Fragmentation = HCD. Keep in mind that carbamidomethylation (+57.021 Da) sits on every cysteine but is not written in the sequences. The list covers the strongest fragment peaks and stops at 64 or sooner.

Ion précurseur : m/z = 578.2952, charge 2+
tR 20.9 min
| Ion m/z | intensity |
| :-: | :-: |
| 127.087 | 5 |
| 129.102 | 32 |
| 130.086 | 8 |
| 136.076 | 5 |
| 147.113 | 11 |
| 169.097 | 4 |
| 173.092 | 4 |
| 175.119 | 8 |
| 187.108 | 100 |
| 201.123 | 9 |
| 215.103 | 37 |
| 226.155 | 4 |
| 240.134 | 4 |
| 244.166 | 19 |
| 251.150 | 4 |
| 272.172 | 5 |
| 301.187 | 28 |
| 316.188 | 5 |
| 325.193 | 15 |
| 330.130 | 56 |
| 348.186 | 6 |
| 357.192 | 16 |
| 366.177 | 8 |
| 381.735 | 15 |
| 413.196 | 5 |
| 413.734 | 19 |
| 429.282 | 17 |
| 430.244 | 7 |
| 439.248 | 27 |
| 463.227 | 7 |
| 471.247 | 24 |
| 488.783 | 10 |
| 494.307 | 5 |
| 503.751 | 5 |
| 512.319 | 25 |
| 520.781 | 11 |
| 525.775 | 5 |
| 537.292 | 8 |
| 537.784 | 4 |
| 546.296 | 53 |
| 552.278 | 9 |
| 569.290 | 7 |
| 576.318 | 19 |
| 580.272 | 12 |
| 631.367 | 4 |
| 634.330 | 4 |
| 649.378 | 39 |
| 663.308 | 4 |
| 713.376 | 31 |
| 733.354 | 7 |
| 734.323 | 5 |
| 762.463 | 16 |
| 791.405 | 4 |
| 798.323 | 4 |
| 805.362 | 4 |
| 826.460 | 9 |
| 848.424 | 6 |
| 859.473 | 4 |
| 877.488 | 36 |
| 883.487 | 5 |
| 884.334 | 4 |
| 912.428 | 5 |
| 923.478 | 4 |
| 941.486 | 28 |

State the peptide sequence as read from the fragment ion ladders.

For precursor m/z 578.2952 and charge 2+: neutral mass 1154.576 Da.

The y-ion series, read from the C-terminus, with a start of 19.018 (water plus a proton):
y1 147.113: +128.095 = K
y2 244.166: +97.053 = P
y3 301.187: +57.021 = G
y4 429.282: +128.095 = K
y5 576.318: +147.036 = M(+15.99)
y6 713.376: +137.058 = H
y7 826.460: +113.084 = L/I
y8 941.486: +115.026 = D
Gap between the last y ion and the whole peptide (MH+): 214.10 = perhaps D + V (order unknown)

Reading from the N-terminal end, the b series starts at a proton (1.007):
b2 215.103: +214.096 = perhaps D + V (order unknown)
b3 330.130: +115.027 = D
b5 580.272: +250.142 = perhaps H + L/I (order unknown)
b(n) 912.428: +332.156 = an open gap
From the last b ion up to MH+ less water: 225.14 = perhaps K + P (order unknown)

Reading, N- to C-terminus: (214.096 Da)DLHM(ox)KGPK (unresolved stretches are given as masses). Mass does not tell L from I, so L stands for either.

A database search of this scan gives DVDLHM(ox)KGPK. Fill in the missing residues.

- DV: calculated 214.095, observed 214.096
Total: 1154.575 Da calculated, 1154.576 Da from the precursor.

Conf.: 99%
Matched peaks: y1-H2O at 129.102 | y1-NH3 at 130.086 | y1 at 147.113 | a2 at 187.108 | b2 at 215.103 | y2-H2O at 226.155 | y2 at 244.166 | int(LH) at 251.150 | y3 at 301.187 | y6-CH4SO²⁺ at 325.193 | b3 at 330.130 | y6²⁺ at 357.192 | int(DLH) at 366.177 | y7-CH4SO²⁺ at 381.735 | int(HM(ox)K) at 413.196 | y7²⁺ at 413.734 | y4 at 429.282 | y8-CH4SO²⁺ at 439.248 | y8²⁺ at 471.247 | y9-CH4SO²⁺ at 488.783 | y5-CH4SO at 512.319 | y9²⁺ at 520.781 | p-CH4SO²⁺ at 546.296 | a5 at 552.278 | p-H2O²⁺ at 569.290 | y5 at 576.318 | b5 at 580.272 | y6-CH4SO at 649.378 | b6-CH4SO at 663.308 | y6 at 713.376 | y7-CH4SO at 762.463 | b7-CH4SO at 791.405 | y7 at 826.460 | b8-CH4SO at 848.424 | y8-CH4SO at 877.488 | b8 at 912.428 | y8-H2O at 923.478 | y8 at 941.486